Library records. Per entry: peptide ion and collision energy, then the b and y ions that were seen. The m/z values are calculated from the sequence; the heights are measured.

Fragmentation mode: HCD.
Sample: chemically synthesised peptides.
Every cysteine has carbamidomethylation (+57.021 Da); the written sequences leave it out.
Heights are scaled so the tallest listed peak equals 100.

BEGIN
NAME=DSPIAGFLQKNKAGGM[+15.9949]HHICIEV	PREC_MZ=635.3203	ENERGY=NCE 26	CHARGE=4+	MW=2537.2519
118.086 78 = y1
203.066 36 = b2
247.129 13 = y2
300.119 5 = b3
360.213 3 = y3
413.203 9 = b4
484.240 9 = b5
541.262 9 = b6
673.679 12 = b19³⁺
685.680 9 = y18³⁺
709.359 23 = y19³⁺
727.023 39 = b20³⁺
747.054 14 = y20³⁺
764.717 35 = b21³⁺
770.387 5 = y6
779.405 83 = y21³⁺
807.732 100 = b22³⁺
808.416 91 = y22³⁺
884.944 4 = b17²⁺
1010.015 5 = b19²⁺
1028.017 3 = y18²⁺
1063.535 5 = y19²⁺
END

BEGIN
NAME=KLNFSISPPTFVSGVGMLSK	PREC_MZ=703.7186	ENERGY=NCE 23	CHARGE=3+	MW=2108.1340
234.145 4 = y2
347.229 4 = y3
478.269 4 = y4
492.779 4 = b9²⁺
512.778 4 = y10²⁺
535.291 16 = y5
543.303 4 = b10²⁺
590.330 4 = b5
616.837 12 = b11²⁺
634.359 6 = y6
660.355 39 = y13²⁺
666.372 16 = b12²⁺
691.381 27 = y7
703.871 100 = y14²⁺
709.888 8 = b13²⁺
778.413 57 = y8
790.446 29 = b7
877.481 16 = y9
991.027 6 = y19²⁺
1024.550 6 = y10
1085.599 8 = b10
1125.597 4 = y11
1222.650 6 = y12
1232.667 10 = b11
END

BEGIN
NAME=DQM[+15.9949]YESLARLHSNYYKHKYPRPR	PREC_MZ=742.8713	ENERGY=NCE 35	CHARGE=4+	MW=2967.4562
175.119 60 = y1
244.093 100 = b2
263.166 5 = y4²⁺
272.172 16 = y2
344.698 8 = y5²⁺
391.128 37 = b3
408.746 14 = y6²⁺
477.275 39 = y7²⁺
525.326 35 = y4
536.951 5 = y12³⁺
541.323 12 = y8²⁺
622.854 7 = y9²⁺
672.366 13 = y15³⁺
688.389 29 = y5
696.045 16 = y16³⁺
704.386 11 = y10²⁺
733.740 10 = y17³⁺
761.407 12 = y11²⁺
762.750 83 = y18³⁺
804.923 35 = y12²⁺
805.765 72 = y19³⁺
816.484 24 = y6
860.119 88 = y20³⁺
873.453 22 = y13²⁺
909.131 19 = y21³⁺
929.995 9 = y14²⁺
953.543 16 = y7
END

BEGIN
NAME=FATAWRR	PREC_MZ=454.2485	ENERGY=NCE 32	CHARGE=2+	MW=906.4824
175.119 100 = y1
219.113 67 = b2
294.672 8 = y4²⁺
320.160 17 = b3
345.196 50 = y5²⁺
380.714 42 = y6²⁺
517.299 17 = y3
588.336 17 = y4
689.384 33 = y5
733.378 17 = b6
760.421 17 = y6
END

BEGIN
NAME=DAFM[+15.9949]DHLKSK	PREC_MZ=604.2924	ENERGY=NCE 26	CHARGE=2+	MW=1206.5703
147.113 22 = y1
187.071 15 = b2
234.145 77 = y2
334.140 18 = b3
362.240 34 = y3
437.726 16 = y7²⁺
475.324 23 = y4
481.175 8 = b4
487.724 3 = b8²⁺
511.260 100 = y8²⁺
531.240 15 = b9²⁺
546.779 98 = y9²⁺
612.383 58 = y5
727.410 29 = y6
733.261 21 = b6
846.345 40 = b7
874.445 38 = y7
974.440 54 = b8
1021.514 13 = y8
1061.472 13 = b9
END

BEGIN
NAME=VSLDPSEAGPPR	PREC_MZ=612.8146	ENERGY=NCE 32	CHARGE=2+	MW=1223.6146
175.119 15 = y1
187.108 22 = b2
272.172 8 = y2
369.224 5 = y3
405.709 34 = y8²⁺
415.219 12 = b4
426.246 10 = y4
463.222 4 = y9²⁺
497.283 17 = y5
626.326 7 = y6
713.358 12 = y7
810.410 100 = y8
925.437 25 = y9
1038.521 10 = y10
1125.553 7 = y11
END

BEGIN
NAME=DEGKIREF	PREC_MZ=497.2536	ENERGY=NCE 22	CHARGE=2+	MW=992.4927
166.086 17 = y1
245.077 22 = b2
295.129 3 = y2
302.098 5 = b3
346.708 4 = y5²⁺
350.193 2 = b6²⁺
375.219 100 = y6²⁺
414.714 15 = b7²⁺
430.193 8 = b4
439.740 84 = y7²⁺
451.230 15 = y3
543.277 8 = b5
564.314 47 = y4
692.409 6 = y5
699.378 5 = b6
749.430 38 = y6
END

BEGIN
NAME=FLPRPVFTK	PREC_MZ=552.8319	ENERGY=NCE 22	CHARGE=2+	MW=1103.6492
147.113 24 = y1
248.160 22 = y2
261.160 41 = b2
395.229 7 = y3
422.756 100 = y7²⁺
479.298 7 = y8²⁺
479.779 10 = b8²⁺
514.314 6 = b4
591.350 7 = y5
710.435 7 = b6
747.451 2 = y6
844.504 75 = y7
857.503 20 = b7
958.551 25 = b8
END

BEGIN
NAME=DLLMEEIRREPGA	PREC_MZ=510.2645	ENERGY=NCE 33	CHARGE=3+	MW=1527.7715
229.118 17 = b2
244.129 4 = y3
342.202 2 = b3
399.733 6 = y7²⁺
464.254 5 = y8²⁺
528.775 13 = y9²⁺
529.273 12 = y5
594.296 59 = y10²⁺
650.838 100 = y11²⁺
END

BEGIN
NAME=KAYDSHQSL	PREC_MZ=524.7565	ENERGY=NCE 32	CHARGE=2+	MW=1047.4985
110.071 12 = imm. H
132.102 19 = y1
200.139 14 = b2
219.134 25 = y2
347.193 13 = y3
351.664 32 = b6²⁺
363.203 7 = b3
415.693 68 = b7²⁺
459.209 44 = b8²⁺
478.230 19 = b4
484.251 17 = y4
565.262 7 = b5
571.283 25 = y5
686.310 19 = y6
702.321 100 = b6
830.379 13 = b7
849.374 43 = y7
917.411 1 = b8
920.411 46 = y8
END

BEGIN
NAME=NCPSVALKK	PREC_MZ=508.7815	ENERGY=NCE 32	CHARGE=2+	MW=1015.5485
147.113 18 = y1
275.081 34 = b2
275.208 8 = y2
371.745 9 = y7²⁺
388.292 3 = y3
451.760 11 = y8²⁺
459.329 7 = y4
558.397 4 = y5
645.429 8 = y6
742.482 100 = y7
902.513 2 = y8
END

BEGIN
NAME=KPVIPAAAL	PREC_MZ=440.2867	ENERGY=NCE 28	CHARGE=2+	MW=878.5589
132.102 51 = y1
203.139 33 = y2
226.155 2 = b2
268.184 5 = b5²⁺
274.176 2 = y3
303.702 3 = b6²⁺
325.223 4 = b3
339.221 7 = b7²⁺
374.739 3 = b8²⁺
438.307 21 = b4
442.266 8 = y5
606.397 33 = b6
677.434 100 = b7
748.472 58 = b8
END

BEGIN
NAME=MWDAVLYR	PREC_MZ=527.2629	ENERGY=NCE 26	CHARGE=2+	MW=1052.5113
175.119 3 = y1
318.127 27 = b2
338.182 5 = y2
433.154 12 = b3
451.266 14 = y3
461.743 5 = y7²⁺
504.191 5 = b4
550.335 13 = y4
603.260 2 = b5
621.372 22 = y5
736.399 100 = y6
922.478 30 = y7
END

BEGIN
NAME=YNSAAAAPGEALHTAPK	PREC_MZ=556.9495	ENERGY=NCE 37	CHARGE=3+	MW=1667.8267
147.113 7 = y1
244.166 52 = y2
277.158 2 = y5²⁺
278.114 46 = b2
315.203 14 = y3
365.146 11 = b3
416.250 18 = y4
433.740 2 = y8²⁺
507.220 1 = b5
510.777 100 = y10²⁺
546.296 10 = y11²⁺
553.309 31 = y5
666.393 15 = y6
737.430 22 = y7
866.473 10 = y8
923.495 39 = y9
1020.547 83 = y10
1091.584 11 = y11
1162.621 6 = y12
1233.659 2 = y13
END